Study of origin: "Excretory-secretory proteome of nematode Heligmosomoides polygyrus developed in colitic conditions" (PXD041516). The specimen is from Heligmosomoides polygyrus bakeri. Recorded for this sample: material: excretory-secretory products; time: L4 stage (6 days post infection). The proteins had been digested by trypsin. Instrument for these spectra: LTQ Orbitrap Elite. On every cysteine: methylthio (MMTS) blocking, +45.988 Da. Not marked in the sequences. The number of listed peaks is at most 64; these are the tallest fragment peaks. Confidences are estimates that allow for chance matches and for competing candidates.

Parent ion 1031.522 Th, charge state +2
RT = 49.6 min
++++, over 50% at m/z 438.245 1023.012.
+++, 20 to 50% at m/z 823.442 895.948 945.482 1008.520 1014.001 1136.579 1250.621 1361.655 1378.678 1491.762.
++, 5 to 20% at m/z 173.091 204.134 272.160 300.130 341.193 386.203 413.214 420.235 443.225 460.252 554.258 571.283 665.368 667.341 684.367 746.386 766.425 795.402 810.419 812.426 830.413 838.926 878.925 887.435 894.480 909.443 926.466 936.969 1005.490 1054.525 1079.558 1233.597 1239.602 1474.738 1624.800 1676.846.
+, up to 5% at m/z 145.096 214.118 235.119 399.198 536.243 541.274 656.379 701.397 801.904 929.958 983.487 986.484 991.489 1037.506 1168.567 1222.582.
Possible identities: {"TAVNGQLQNGANAGTNLPHGK": "high, 99%"}
Chemical formula: C85H140N30O30
Calculated monoisotopic mass: 2061.0352 Da
Intensity explained: 92%
Observed mass: 2061.029 Da
Residues the ladder does not order: T1-A2, N16-L17, G20-K21
Annotation: 204.134: y2, 341.193: y3, 438.245: y4, 665.368: y6, 766.425: y7, 823.442: y8, 894.480: y9, 1008.520: y10, 1079.558: y11, 1136.579: y12, 1250.621: y13, 1378.678: y14, 1491.762: y15, 746.386: y15++, 810.419: y16++, 1676.846: y17, 838.926: y17++, 895.948: y18++, 945.482: y19++, 173.091: b2, 272.160: b3, 386.203: b4, 443.225: b5, 571.283: b6, 684.367: b7, 812.426: b8, 926.466: b9, 983.487: b10, 1054.525: b11, 1168.567: b12, 1239.602: b13, 1624.800: b17, 929.958: b19++, 420.235: y4-H2O, 991.489: y10-NH3, 1233.597: y13-NH3, 1361.655: y14-NH3, 1474.738: y15-NH3, 801.904: y16-NH3++, 830.413: y17-NH3++, 887.435: y18-NH3++, 936.969: y19-NH3++, 554.258: b6-NH3, 667.341: b7-NH3, 795.402: b8-NH3, 909.443: b9-NH3, 1037.506: b11-NH3, 1222.582: b13-NH3, 145.096: a2, 1023.012: precursor-NH3++, 214.118: internal VN, 235.119: internal PH, 300.130: internal NGQ, 399.198: internal VNGQ, 413.214: internal NGQL